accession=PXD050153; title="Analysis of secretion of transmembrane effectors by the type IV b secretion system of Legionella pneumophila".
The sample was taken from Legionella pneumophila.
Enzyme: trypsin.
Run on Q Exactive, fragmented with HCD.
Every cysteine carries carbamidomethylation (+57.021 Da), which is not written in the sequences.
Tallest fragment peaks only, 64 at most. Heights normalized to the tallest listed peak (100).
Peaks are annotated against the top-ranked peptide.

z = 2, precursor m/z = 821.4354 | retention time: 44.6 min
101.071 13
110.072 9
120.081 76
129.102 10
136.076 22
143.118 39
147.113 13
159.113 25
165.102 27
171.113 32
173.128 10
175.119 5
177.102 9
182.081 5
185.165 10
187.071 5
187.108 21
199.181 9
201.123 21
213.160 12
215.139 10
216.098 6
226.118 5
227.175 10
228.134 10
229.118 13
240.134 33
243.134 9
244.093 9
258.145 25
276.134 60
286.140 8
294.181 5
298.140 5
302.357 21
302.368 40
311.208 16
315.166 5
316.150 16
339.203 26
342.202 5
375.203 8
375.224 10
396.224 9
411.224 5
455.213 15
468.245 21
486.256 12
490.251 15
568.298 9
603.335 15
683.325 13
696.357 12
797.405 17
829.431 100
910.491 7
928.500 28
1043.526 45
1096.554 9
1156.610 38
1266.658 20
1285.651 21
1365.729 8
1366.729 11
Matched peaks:
- y1, 147.113
- y3, 375.224
- y4, 490.251
- y5, 603.335
- y7, 829.431
- y8, 928.500
- y9, 1043.526
- y10, 1156.610
- y11, 1285.651
- b2, 171.113
- b3, 258.145
- b5, 486.256
- b9, 910.491
- y1-H2O, 129.102
- b3-H2O, 240.134
- b4-H2O, 339.203
- b5-H2O, 468.245
- b7-H2O, 696.357
- a2, 143.118
- SV-CO internal, 159.113
- IS-CO internal, 173.128
- SV internal, 187.108
- IS internal, 201.123
- EI-CO internal, 215.139
- VE internal, 229.118
- EI internal, 243.134
- SVE-H2O internal, 298.140
- SVE internal, 316.150
- VEI internal, 342.202
- PEID internal, 455.213
- PEIDI internal, 568.298
- PEIDID internal, 683.325
Peptide candidates:
* GISVEIDVPEIDIDK, probability 0.99
PTMs: none
Molecular formula: C72H120N16O27
Precursor error: +3.3 ppm
Cleavages seen: 12 of 14
Measured neutral mass: 1640.856 Da
Residues the ladder does not order: G1-I2, I13-D14